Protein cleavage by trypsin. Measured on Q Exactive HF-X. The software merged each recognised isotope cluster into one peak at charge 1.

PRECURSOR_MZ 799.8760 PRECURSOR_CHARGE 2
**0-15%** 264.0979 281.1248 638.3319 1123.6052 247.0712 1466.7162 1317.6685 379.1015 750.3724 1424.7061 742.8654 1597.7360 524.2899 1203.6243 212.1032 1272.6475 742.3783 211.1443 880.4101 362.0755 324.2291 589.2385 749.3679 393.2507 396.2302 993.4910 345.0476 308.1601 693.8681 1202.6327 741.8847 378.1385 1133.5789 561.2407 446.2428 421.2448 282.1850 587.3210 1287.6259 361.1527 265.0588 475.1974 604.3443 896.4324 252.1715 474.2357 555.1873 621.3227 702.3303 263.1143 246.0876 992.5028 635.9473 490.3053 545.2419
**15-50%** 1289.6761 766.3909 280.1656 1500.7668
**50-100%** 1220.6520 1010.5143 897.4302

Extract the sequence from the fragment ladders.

A precursor at m/z 799.8760 with charge 2+ means a neutral mass of 1597.737 Da.

y series, C-terminal end first, starting from the mass of water plus a proton (19.018):
y 282.1850: +263.1672 = residues left unassigned
y 396.2302: +114.0452 = N
y 524.2899: +128.0597 = Q
y 638.3319: +114.0420 = N
y 766.3909: +128.0590 = Q
y 897.4302: +131.0393 = M
y 1010.5143: +113.0841 = L/I
y 1123.6052: +113.0909 = L/I
y 1220.6520: +97.0468 = P
Remainder from the last y ion to MH+: 378.09 = residues left unassigned

b series read N-terminus first; origin at a proton (1.007):
b2 212.1032: +211.0959 = possibly N + P
b3 379.1015: +166.9983 = S(+79.97)
b5 589.2385: +210.1370 = possibly L/I + P

The steps fix {211.0959}S(ph)PLLMQNQN{263.1672}, where a mass stands for residues that they leave open. Each L may be isoleucine.

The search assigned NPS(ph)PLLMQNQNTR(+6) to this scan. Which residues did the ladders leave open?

Gap 211.0959 -> NP (211.096)
Gap 263.1672 -> TR(+6) (263.169)
Calculated mass 1597.738 Da; observed 1597.737 Da.

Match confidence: 0.99
Fragment assignments: 282.1850: y2; 396.2302: y3; 524.2899: y4; 638.3319: y5; 766.3909: y6; 897.4302: y7; 1010.5143: y8; 1123.6052: y9; 1220.6520: y10; 212.1032: b2; 379.1015: b3; 589.2385: b5; 749.3679: y6-NH3; 880.4101: y7-NH3; 992.5028: y8-H2O; 993.4910: y8-NH3; 1202.6327: y10-H2O; 1203.6243: y10-NH3; 1289.6761: y11-H3PO4; 693.8681: y12-H3PO4 2+; 281.1248: b3-H3PO4; 362.0755: b3-NH3; 604.3443: b6-H3PO4; 561.2407: a5; 211.1443: int PL; 265.0588: int PS(ph); 324.2291: int PLL; 475.1974: int PS(ph)PL